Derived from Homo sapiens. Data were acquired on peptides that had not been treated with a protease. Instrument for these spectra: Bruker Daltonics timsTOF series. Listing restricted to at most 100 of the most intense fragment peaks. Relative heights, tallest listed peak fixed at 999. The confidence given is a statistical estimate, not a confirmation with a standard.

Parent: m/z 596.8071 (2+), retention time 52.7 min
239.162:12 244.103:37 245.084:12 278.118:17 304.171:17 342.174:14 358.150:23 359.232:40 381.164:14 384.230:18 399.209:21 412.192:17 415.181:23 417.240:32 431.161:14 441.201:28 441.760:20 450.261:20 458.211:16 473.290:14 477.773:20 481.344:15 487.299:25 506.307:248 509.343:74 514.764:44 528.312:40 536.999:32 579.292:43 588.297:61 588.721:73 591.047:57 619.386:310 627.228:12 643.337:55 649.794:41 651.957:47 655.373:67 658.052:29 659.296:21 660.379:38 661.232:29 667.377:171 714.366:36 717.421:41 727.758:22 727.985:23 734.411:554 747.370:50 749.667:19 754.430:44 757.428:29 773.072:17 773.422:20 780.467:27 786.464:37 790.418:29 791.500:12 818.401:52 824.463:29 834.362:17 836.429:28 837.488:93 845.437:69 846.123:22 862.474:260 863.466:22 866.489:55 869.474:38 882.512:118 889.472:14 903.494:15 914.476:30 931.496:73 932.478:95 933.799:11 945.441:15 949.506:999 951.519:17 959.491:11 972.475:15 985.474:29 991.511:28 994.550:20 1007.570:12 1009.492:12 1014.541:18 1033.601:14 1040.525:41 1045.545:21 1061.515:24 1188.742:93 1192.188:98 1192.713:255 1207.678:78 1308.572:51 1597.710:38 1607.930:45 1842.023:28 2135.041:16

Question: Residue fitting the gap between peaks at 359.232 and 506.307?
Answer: The distance between the peaks is 147.075, which fits the residue mass of phenylalanine (F), 147.068.

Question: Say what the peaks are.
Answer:
y3 +RAL: 359.232
y4 +F: 506.307
y5 +L: 619.386
y6 +D: 734.411
y7 +Q: 862.474
y8 +S: 949.506
b2 +GW: 244.103
b7: 834.362
b9 +RA: 1061.515
y7-NH3: 845.437
y8-H2O: 931.496
y8-NH3: 932.478
b4-H2O: 441.201
b8-H2O: 972.475
prec-NH3++: 588.297
internal-FR: 304.171
y7 isotope: 863.466

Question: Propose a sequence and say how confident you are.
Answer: GWSQDLFRAL
Match confidence: 0.99
Lower-ranked matches: none in contention

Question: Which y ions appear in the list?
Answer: y3, y4, y5, y6, y7 and y8.

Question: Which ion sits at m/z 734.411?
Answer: m/z 734.411 is y6: the last 6 residues (DLFRAL), charge 1+.

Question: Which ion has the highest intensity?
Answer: m/z: 949.506 | Ion: y8 | Description: the last 8 residues (SQDLFRAL), charge 1+

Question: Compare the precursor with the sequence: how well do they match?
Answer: The calculated m/z equals 596.8091; accordingly, the error equals -3.4 ppm.